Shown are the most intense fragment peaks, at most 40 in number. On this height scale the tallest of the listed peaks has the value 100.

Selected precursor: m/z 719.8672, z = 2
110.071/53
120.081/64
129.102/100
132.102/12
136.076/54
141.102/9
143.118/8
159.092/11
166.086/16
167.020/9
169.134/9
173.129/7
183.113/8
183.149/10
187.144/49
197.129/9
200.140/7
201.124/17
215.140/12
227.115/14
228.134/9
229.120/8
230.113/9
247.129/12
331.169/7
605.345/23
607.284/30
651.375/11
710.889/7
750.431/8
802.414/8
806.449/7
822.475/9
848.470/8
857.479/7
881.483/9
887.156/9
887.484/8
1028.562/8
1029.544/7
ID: AGVNSEMVKLYDL (99%)
Modifications: none; Chemical formula: C63H103N15O21S; Theoretical neutral mass: 1437.7174 Da; Share of listed intensity explained: 20%; Bond coverage: 7 of 12; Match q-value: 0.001
Peak annotations:
132.102  y1
247.129  y2
651.375  y5
750.431  y6
881.483  y7
228.134  b3
1029.544  b10
229.120  y2-H2O
200.140  a3
136.076  Y immonium

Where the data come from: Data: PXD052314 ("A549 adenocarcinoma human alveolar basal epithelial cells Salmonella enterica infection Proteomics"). Species in the dataset: Escherichia coli and Homo sapiens. Sample conditions: strain: A549; material: cells. The experiment did not involve protease digestion of the sample. Spectra from Orbitrap Exploris 480, fragmentation method HCD.